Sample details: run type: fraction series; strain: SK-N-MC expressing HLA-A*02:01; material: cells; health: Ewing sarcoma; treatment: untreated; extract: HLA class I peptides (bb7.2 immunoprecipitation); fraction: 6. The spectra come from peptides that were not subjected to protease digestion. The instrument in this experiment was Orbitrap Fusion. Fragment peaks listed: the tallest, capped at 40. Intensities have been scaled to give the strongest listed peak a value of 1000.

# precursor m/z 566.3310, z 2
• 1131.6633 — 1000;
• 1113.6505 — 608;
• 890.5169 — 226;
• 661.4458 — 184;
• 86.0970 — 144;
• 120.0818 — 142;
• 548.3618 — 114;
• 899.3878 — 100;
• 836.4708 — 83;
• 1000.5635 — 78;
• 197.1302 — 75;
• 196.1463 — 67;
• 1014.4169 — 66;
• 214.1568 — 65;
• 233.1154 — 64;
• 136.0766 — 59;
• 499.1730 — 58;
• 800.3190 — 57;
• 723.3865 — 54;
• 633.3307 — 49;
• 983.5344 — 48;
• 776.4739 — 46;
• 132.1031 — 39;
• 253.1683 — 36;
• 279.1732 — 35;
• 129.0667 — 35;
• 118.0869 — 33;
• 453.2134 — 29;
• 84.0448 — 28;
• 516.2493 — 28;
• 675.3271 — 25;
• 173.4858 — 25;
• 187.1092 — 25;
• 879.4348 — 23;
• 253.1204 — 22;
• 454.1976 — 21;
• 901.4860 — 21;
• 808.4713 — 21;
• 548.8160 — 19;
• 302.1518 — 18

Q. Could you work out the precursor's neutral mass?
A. Using (m/z − 1.00728) × 2, the mass is 1130.647 Da.

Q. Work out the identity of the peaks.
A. p 1131.66; y7 890.52; y5 661.45; imm L/I 86.10; imm F 120.08; y4 548.36; b7-17 836.47; b8 1000.56; a2 214.16; b6-17 723.39; b8-17 983.53; y6 776.47; y1 132.10; y2 279.17; b4-18 453.21; imm Q-17 84.04; b4-17 454.20

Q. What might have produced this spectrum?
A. QINDIRIFL
How sure: near certain

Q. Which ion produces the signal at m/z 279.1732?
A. m/z 279.1732 is assigned as y2, that is, the last 2 residues (FL), charge 1+.

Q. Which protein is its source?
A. Vam6/Vps39-like protein (VPS39, Q96JC1), residues 796 to 804.

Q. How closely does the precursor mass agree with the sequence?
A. The theoretical value, m/z 566.3297, yields a relative error of +2.3 ppm.